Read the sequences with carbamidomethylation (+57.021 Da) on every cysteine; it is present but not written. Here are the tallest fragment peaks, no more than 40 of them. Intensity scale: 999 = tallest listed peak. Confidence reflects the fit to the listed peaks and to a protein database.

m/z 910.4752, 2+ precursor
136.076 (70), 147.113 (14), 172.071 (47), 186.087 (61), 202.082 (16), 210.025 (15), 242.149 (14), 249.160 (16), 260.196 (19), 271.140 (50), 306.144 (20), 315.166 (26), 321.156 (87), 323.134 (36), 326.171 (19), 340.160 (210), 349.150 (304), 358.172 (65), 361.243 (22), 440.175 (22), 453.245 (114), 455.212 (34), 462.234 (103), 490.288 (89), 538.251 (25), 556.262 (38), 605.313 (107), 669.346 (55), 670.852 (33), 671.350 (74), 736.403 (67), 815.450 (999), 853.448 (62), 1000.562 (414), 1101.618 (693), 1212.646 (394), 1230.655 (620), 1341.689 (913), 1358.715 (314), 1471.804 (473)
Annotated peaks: 147.113 (y1+); 260.196 (y2+); 361.243 (y3+); 490.288 (y4+); 605.313 (y5+); 815.450 (y7+); 1000.562 (y9+); 1101.618 (y10+); 1230.655 (y11+); 1358.715 (y12+); 1471.804 (y13+); 736.403 (y13++); 853.448 (y15++); 186.087 (b2+); 349.150 (b3+); 462.234 (b4+); 1212.646 (y11-H2O+); 1341.689 (y12-NH3+); 670.852 (y12-H2O++); 671.350 (y12-NH3++); 321.156 (a3+); 242.149 (internal LQ); 326.171 (internal PLD); 455.212 (internal PLDE); 556.262 (internal PLDET); 669.346 (internal PLDETL); 136.076 (immonium Y)
What it could be:
1. (carb)-AAYLQETGKPLDETLK	strong, 85%
2. another sequence or form	very weak, 15%
Elemental formula: C80H130N20O28 | Calculated mass: 1818.9363 Da | Intensity explained: 90% | Protein: Annexin A1 (ANXA1, P04083) | Taxon: Homo sapiens | Stretches of unproven order: G8-K9, P10-L11

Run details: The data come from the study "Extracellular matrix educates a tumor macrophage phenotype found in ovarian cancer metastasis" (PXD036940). Species: Homo sapiens. Sample conditions: clinical group: ovarian cancer metastasis; extract: ECM enrichment, urea solubilization, trypsin digest. Peptides were produced with trypsin as the protease. Spectra were acquired on Q Exactive.